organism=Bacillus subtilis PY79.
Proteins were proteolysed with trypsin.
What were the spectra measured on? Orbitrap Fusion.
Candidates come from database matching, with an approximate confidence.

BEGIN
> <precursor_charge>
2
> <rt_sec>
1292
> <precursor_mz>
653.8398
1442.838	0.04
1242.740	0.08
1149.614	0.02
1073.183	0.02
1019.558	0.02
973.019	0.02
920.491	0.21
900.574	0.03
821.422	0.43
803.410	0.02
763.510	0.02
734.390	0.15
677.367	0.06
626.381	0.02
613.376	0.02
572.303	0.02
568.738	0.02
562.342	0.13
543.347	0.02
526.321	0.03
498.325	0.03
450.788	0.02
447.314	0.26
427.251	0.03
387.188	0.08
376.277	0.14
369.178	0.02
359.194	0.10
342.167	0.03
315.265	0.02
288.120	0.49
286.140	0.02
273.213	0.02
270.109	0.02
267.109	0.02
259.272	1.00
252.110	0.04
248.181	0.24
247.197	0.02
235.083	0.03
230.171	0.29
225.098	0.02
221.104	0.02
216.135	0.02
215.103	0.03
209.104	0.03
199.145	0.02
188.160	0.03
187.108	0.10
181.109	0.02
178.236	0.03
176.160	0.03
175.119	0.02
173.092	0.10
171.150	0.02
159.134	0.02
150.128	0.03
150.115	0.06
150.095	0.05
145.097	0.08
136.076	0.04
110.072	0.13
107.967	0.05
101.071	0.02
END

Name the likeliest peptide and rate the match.
TADVVSGDDAK[TMT6plex]
Estimated confidence: confident
Lower-ranked matches: nothing close

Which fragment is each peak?
145.097 a2
171.150 int(VV-CO)
173.092 b2
187.108 int(VS)
199.145 int(VV)
215.103 int(DV)
230.171 tag ion
270.109 b3-H2O
286.140 int(ADV)
288.120 b3
359.194 a4
369.178 b4-H2O
376.277 y1
387.188 b4
447.314 y2
562.342 y3
677.367 y4
734.390 y5
803.410 y6-H2O
821.422 y6
920.491 y7
1019.558 y8

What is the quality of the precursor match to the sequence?
Calculated m/z: 653.8380; error: +2.7 ppm.

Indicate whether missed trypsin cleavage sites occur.
None.

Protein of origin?
Uncharacterized protein YusG (yusG, O32173), residues 57 to 67.